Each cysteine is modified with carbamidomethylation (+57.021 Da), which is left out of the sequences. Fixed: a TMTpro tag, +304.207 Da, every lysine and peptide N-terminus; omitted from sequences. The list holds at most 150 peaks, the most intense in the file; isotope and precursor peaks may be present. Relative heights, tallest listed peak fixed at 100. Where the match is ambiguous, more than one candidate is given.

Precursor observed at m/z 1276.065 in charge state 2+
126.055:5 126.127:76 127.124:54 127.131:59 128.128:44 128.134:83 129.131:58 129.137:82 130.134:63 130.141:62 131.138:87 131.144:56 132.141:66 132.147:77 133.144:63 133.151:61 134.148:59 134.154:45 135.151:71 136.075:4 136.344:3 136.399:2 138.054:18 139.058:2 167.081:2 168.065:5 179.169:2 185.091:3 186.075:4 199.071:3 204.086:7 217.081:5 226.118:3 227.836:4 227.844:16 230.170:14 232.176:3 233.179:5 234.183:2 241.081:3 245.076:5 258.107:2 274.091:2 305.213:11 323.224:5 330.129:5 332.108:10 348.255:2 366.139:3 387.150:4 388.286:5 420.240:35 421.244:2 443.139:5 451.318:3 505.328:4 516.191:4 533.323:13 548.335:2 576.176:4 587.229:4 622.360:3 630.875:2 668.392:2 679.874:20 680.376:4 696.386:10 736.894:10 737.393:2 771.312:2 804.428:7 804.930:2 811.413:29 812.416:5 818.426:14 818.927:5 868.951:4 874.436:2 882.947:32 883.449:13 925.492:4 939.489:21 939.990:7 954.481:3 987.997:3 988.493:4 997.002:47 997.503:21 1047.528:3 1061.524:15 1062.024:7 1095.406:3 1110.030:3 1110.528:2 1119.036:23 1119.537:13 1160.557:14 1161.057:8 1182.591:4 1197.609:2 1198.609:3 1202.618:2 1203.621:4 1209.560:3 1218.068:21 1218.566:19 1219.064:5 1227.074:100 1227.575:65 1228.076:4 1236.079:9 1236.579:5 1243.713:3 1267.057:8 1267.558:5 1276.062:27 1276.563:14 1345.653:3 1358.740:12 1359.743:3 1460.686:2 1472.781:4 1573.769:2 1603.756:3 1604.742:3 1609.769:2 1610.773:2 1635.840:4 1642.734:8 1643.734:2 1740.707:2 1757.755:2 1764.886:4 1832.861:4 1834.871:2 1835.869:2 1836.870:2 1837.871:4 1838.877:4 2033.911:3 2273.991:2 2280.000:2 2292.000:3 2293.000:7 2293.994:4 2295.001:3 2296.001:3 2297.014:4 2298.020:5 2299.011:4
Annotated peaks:
1740.707	y11
420.240	b1 +D
533.323	b2 +I
696.386	b3 +Y
811.413	b4 +D
1243.713	b5 +K
1358.740	b6 +D
1472.781	b7 +N
736.894	b7++
1635.840	b8 +Y
818.426	b8++
1764.886	b9 +E
882.947	b9++
939.489	b10++ +L
997.002	b11++ +D
1061.524	b12++ +E
1119.036	b13++ +D
217.081	y2-H3PO4
332.108	y3-H3PO4
576.176	y5-H3PO4
1095.406	y9-H3PO4
1642.734	y11-H3PO4
1757.755	y12-H3PO4
2033.911	y14-H3PO4
874.436	b9-NH3++
987.997	b11-H2O++
1110.030	b13-H2O++
1160.557	b14-H3PO4++
505.328	a2
668.392	a3
1227.074	precursor-H3PO4++
1267.057	precursor-H2O++
1276.062	precursor++
245.076	internal DE
548.335	internal DK
136.075	imm(Y)
305.213	whole tag
126.127	reporter ion
127.124	reporter ion
127.131	reporter ion
128.128	reporter ion
128.134	reporter ion
129.131	reporter ion
129.137	reporter ion
130.134	reporter ion
130.141	reporter ion
131.138	reporter ion
131.144	reporter ion
132.141	reporter ion
132.147	reporter ion
133.144	reporter ion
133.151	reporter ion
134.148	reporter ion
134.154	reporter ion
135.151	reporter ion
421.244	b1 iso1
737.393	b7++ iso1
812.416	b4 iso1
818.927	b8++ iso1
883.449	b9++ iso1
939.990	b10++ iso1
988.493	b11-H2O++ iso1
997.503	b11++ iso1
1062.024	b12++ iso1
1110.528	b13-H2O++ iso1
1119.537	b13++ iso1
1161.057	b14-H3PO4++ iso1
1227.575	precursor-H3PO4++ iso1
1228.076	precursor-H3PO4++ iso2
1267.558	precursor-H2O++ iso1
1276.563	precursor++ iso1
1359.743	b6 iso1
1643.734	y11-H3PO4 iso1
Interpretation: DIYDKDNYELDEDT[+79.9663]D (firm)
Mods: phosphorylation on T14
Theoretical neutral mass: 2550.1184 Da
Explained intensity: 84%
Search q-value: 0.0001
Organism: Homo sapiens
Precursor neutral mass: 2550.115 Da
Residues the ladder does not order: T14-D15

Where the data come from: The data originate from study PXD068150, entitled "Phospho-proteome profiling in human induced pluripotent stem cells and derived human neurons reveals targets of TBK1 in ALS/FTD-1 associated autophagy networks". Biological source: Homo sapiens. Conditions of this sample: method: TMTpro 18-plex, Orbitrap HCD MS2. The proteins were cleaved with trypsin. Fragmentation mode: HCD.